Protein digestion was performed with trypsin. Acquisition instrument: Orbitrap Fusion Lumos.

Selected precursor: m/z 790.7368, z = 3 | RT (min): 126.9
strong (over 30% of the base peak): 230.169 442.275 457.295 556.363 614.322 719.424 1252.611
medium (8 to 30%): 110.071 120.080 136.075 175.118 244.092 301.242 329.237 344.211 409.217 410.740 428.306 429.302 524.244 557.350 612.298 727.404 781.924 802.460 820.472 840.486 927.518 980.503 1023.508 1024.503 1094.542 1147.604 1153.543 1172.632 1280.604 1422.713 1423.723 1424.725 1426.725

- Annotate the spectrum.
  y1 at 175.118, y4 at 442.275, y6 at 614.322, y7 at 727.404, y8 at 840.486, y9 at 927.518, y11 at 1147.604, b1 at 344.211, b2 at 457.295, b3 at 556.363, b4 at 719.424, b5 at 820.472, b6 at 980.503, b7 at 1094.542, b9 at 1280.604, b5-H2O at 802.460, a2 at 429.302, a9 at 1252.611, int(NE) at 244.092, imm(Y) at 136.075, intact tag at 230.169

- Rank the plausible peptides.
  [TMT6plex]-NIVYTC[Carbamidomethyl]NEGYSLIGDPVAR [99%]

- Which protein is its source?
  Complement component C7 (C7, A0ABI7YWA4), residues 644 to 662.

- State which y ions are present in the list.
  y1, y4, y6, y7, y8, y9 and y11.

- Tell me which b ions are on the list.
  b1, b2, b3, b4, b5, b6, b7 and b9.